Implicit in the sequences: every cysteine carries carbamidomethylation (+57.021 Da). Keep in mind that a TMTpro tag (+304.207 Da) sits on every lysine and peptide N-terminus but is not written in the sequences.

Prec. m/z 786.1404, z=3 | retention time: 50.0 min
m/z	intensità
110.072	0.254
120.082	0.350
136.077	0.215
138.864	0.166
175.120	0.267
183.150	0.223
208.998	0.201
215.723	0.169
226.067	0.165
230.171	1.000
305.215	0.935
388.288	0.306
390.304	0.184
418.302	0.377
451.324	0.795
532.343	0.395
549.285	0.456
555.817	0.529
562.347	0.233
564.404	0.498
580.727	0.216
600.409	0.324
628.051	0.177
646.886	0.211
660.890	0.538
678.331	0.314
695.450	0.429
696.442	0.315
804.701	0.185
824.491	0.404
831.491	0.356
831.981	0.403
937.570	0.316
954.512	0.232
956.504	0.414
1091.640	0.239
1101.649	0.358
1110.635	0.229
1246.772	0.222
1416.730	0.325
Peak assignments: y1 = 451.324, y2 = 564.404, y3 = 695.450, y4 = 824.491, y5 = 937.570, y8 = 1246.772, b2 = 549.285, b3 = 678.331, b4 = 1110.635, b4^2+ = 555.817, b6^2+ = 660.890, b9^2+ = 831.491, intact tag = 305.215
Interpretation: EDEKPLVLEMLK (99%)
Formula: C88[13C]21H185N17[15N]6O30S | Theoretical neutral mass: 2355.3905 Da | Precursor mass error: +3.8 ppm | Matched intensity: 43% | Bond coverage: 9 of 11 | From protein: Probable N-acetyltransferase 14 (Nat14, Q8BVG8) | Position in protein: 13-24 | Protein's organism: Mus musculus

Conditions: Source organism: Mus musculus. The proteins had been digested by trypsin. Spectra from Orbitrap Fusion Lumos.